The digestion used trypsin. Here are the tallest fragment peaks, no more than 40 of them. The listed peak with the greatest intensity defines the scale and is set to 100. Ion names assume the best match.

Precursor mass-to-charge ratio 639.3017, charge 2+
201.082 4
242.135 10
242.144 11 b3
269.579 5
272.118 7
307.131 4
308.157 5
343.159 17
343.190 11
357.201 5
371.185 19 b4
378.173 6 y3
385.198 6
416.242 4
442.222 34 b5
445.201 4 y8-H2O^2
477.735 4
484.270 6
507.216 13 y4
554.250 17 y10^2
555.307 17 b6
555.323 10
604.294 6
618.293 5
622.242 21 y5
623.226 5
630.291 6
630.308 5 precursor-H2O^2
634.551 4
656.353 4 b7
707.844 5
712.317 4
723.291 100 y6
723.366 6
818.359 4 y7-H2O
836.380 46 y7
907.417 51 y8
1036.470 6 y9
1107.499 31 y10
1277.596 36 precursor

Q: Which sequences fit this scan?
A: AVAQ(deam)AITDEAC(cam)K
Conf.: near certain

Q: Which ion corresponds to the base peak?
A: The identity of the m/z 723.291 peak is y6: the last 6 residues (TDEACK), charge 1+.